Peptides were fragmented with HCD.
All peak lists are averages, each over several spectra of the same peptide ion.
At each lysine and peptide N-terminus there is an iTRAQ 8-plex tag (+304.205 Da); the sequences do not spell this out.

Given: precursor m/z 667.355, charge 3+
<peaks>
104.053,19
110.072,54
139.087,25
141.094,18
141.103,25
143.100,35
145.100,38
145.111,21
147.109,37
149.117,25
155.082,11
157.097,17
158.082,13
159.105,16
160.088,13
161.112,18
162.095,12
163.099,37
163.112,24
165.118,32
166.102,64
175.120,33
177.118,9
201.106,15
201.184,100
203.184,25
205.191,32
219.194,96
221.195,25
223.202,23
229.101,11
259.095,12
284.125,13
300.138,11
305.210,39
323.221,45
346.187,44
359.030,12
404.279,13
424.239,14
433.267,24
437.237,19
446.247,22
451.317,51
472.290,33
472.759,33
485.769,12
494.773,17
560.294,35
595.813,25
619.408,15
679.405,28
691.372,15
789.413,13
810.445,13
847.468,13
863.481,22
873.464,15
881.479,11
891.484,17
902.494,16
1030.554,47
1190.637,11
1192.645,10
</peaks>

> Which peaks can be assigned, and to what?
451.317 (y_1), 679.405 (y_4), 810.445 (y_5), 881.479 (y_6), 691.372 (b_3), 346.187 (b_3++), 891.484 (b_5), 446.247 (b_5++), 494.773 (b_6++), 560.294 (b_7++), 595.813 (b_8++), 437.237 (b_5-H2O++), 485.769 (b_6-H2O++), 863.481 (a_5), 300.138 (PMA internal), 104.053 (imm(M)), 305.210 (whole tag)

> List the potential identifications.
* RDDVTPMAMGGNK - 0.99

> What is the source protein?
D-cysteine desulfhydrase (dcyD, P76316), residues 39 to 51.

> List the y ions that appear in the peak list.
y1, y4, y5 and y6.

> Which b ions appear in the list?
b3, b5, b6, b7 and b8.